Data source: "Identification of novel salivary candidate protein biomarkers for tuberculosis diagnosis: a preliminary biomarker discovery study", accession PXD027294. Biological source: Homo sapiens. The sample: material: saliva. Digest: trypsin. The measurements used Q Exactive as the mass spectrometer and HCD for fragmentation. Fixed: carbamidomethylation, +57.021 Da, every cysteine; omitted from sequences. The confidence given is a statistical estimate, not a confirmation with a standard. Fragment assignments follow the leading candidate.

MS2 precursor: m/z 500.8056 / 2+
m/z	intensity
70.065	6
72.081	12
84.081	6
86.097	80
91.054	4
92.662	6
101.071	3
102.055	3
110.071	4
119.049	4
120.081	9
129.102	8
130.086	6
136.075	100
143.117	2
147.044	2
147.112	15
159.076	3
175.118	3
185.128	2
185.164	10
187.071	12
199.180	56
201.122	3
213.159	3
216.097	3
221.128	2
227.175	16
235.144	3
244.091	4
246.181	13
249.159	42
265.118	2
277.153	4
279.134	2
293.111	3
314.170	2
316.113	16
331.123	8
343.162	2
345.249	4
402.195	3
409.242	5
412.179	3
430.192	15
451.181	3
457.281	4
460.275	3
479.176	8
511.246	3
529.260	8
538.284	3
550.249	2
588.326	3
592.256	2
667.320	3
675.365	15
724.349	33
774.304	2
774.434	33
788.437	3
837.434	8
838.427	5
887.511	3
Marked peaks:
72.081 imm. V
84.081 imm. K-NH3
86.097 imm. L/I
101.071 imm. Q
129.102 y1-H2O+
130.086 y1-NH3+
147.112 y1+
199.180 a2+
227.175 b2+
246.181 y2+
314.170 DVV internal
331.123 SQD internal
343.162 QDV internal
345.249 y3+
430.192 VSQD internal
460.275 y4+
675.365 y6+
774.434 y7+
887.511 y8+
Putative peptide: LIVSQDVVK
Posterior probability: 99%
Mods: none
Chemical formula: C45H81N11O14
Calculated monoisotopic mass: 999.5964 Da
Error: +0.2 ppm
Backbone bonds with an ion: 7 of 8
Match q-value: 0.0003
Protein match: BPI fold-containing family B member 1 (BPIFB1, Q8TDL5)
Protein positions: 282-290
Protein's organism: Homo sapiens
Specificity: one end was not made by the enzyme
Order not shown by the fragments: S4-Q5